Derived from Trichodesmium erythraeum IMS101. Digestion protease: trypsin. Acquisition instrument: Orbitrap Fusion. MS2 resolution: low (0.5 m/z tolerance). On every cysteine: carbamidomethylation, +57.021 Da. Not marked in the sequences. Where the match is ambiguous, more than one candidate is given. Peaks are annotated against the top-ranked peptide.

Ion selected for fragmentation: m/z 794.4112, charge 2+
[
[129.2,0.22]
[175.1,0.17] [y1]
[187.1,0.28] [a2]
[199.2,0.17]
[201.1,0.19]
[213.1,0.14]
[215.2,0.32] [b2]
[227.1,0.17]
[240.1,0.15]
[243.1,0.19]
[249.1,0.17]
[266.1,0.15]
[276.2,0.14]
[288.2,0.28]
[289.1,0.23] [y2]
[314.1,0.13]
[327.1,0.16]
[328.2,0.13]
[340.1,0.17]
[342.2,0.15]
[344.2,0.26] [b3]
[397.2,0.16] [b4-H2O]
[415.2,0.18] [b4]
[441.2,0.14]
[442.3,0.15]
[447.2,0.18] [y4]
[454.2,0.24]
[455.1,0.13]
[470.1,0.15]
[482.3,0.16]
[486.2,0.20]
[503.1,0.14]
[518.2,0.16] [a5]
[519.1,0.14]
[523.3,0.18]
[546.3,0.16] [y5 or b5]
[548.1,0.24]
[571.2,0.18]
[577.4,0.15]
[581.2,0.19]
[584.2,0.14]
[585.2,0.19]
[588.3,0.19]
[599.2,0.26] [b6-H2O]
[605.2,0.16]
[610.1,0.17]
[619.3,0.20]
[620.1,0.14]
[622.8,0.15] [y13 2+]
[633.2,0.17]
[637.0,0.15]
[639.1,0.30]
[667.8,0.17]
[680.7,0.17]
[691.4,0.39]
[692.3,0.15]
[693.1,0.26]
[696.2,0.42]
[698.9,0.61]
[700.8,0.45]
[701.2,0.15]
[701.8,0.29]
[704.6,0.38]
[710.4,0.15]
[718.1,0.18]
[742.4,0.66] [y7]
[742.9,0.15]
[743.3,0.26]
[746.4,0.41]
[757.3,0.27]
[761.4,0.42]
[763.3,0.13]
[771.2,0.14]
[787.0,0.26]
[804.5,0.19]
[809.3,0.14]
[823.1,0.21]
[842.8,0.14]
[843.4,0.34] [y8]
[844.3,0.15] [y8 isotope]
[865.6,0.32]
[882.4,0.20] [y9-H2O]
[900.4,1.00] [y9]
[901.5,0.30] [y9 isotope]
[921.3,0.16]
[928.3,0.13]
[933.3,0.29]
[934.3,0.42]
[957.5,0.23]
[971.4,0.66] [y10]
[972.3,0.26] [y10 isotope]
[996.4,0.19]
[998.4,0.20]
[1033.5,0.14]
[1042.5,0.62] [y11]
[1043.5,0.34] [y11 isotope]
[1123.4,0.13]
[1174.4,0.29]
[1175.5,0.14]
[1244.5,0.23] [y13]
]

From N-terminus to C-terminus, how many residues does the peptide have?
16 residues in total.

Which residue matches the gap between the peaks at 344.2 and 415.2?
The spacing comes out at 71.0. That corresponds to alanine (A), residue mass 71.0.

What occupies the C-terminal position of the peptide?
Arginine, i.e. R.

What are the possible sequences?
TLEAMAAGTPVVASNR (confidence 99%)

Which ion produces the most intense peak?
The peak at m/z 900.4 is assigned to y9, which represents the last 9 residues (GTPVVASNR), charge 1+.

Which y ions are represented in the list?
y1, y2, y4, y7, y8, y9, y10, y11 and y13.